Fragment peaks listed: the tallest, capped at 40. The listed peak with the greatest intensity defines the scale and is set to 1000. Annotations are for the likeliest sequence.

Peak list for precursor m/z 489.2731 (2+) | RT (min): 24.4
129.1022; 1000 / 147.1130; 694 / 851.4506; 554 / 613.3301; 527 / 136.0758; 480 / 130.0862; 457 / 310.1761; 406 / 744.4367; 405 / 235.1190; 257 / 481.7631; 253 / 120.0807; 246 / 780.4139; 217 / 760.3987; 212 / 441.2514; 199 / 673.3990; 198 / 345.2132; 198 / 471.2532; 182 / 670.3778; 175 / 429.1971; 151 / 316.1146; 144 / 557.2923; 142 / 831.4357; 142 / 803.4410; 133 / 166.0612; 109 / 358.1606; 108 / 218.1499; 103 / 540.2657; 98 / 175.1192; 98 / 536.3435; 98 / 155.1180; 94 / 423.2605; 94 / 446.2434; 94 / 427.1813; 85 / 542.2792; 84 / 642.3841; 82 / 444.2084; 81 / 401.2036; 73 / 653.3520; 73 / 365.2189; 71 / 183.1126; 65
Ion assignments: no assignments
Sequence: none found
Measured neutral mass: 976.532 Da

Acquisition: Sample details: organism: Metallosphaera javensis; material: whole cells; treatment: none (host monoculture). Protease for the digest: trypsin. Measured on Orbitrap Exploris 480 (HCD).